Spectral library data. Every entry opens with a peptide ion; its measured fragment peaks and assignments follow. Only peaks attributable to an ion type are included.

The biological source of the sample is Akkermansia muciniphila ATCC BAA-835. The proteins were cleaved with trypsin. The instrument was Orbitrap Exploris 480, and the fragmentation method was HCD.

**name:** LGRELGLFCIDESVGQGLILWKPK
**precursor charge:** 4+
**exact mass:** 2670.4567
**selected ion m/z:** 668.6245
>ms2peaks
120.081 : 1000 immonium F; 129.102 : 277 y1-18; 244.166 : 330 y2; 285.156 : 108 internal-VGQ; 372.261 : 216 y3; 439.230 : 162 b4-17; 495.266 : 143 b9(2+); 558.342 : 170 y4
570.349 : 145 y10(2+); 626.363 : 376 b6; 663.404 : 151 y12(2+); 671.427 : 208 y5; 711.452 : 224 a7; 727.923 : 120 y13(2+); 728.425 : 170 y13(2+) M+1; 739.447 : 778 b7
784.513 : 145 y6; 785.430 : 338 y14(2+); 785.937 : 385 y14(2+) M+1; 841.981 : 127 y15(2+); 842.475 : 194 y15(2+) M+1; 886.515 : 207 b8; 893.483 : 245 y16(2+); 954.615 : 194 y8
1139.692 : 295 y10
Certainty: confident

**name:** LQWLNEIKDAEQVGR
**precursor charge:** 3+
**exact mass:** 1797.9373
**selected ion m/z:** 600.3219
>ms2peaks
159.092 : 149 immonium W; 175.119 : 197 y1; 225.123 : 211 b2-17; 232.140 : 104 y2; 242.150 : 505 b2; 357.176 : 188 internal-LNE; 414.216 : 138 internal-WLN; 459.268 : 129 y4
508.281 : 109 y9(2+); 543.254 : 108 internal-WLNE; 588.310 : 143 y5; 629.825 : 443 y11(2+); 659.347 : 263 y6; 686.364 : 375 y12(2+); 770.892 : 163 y13-17(2+); 774.375 : 544 y7
779.405 : 1000 y13(2+); 834.422 : 98 y14-18(2+); 834.923 : 298 y14-17(2+); 902.470 : 573 y8; 1015.551 : 268 y9; 1144.599 : 100 y10; 1258.640 : 217 y11
Certainty: confident

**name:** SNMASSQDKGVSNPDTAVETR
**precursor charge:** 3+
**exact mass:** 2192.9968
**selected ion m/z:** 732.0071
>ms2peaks
104.053 : 93 immonium M; 174.087 : 71 a2; 175.119 : 98 y1; 185.056 : 103 b2-17; 202.082 : 1000 b2; 213.087 : 82 internal-PD; 244.130 : 59 y4-17(2+); 276.167 : 199 y2
314.135 : 49 internal-PDT; 316.095 : 118 b3-17; 333.123 : 340 b3; 387.133 : 46 b4-17; 404.158 : 98 b4; 405.213 : 119 y3; 418.159 : 44 internal-SSQD; 435.720 : 83 y8-18(2+)
444.725 : 345 y8(2+); 504.278 : 193 y4; 575.314 : 190 y5; 676.363 : 415 y6; 687.355 : 64 y13(2+); 687.855 : 85 y13(2+) M+1; 773.382 : 72 y7-18; 791.389 : 214 y7
852.415 : 89 y16(2+); 852.916 : 178 y16(2+) M+1; 870.430 : 81 y8-18; 888.442 : 893 y8; 895.933 : 192 y17(2+); 922.942 : 82 y18-17(2+); 923.442 : 105 y18-17(2+) M+1; 931.451 : 182 y18(2+)
988.455 : 49 y19-17(2+); 996.968 : 59 y19(2+); 1002.487 : 120 y9; 1006.424 : 81 b10; 1089.516 : 243 y10; 1105.494 : 93 b11; 1245.610 : 173 y12; 1306.566 : 56 b13
1307.566 : 71 b13 M+1
Certainty: confident

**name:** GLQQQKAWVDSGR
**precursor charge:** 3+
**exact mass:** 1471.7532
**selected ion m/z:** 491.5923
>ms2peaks
101.071 : 321 immonium Q; 143.118 : 1000 a2; 159.092 : 325 immonium W; 171.113 : 233 b2; 175.119 : 147 y1; 257.125 : 101 internal-QQ; 299.171 : 76 b3; 319.173 : 532 y3
434.199 : 800 y4; 459.743 : 103 y8(2+); 514.767 : 103 y9-18(2+); 515.263 : 156 y5-18; 533.268 : 627 y5; 555.284 : 53 b5; 578.797 : 254 y10-18(2+); 579.293 : 315 y10-17(2+)
642.828 : 319 y11-18(2+); 643.323 : 520 y11-17(2+); 651.836 : 134 y11(2+); 719.347 : 570 y6; 737.395 : 69 b7-17; 754.416 : 182 b7; 790.385 : 486 y7; 918.482 : 197 y8
Certainty: confident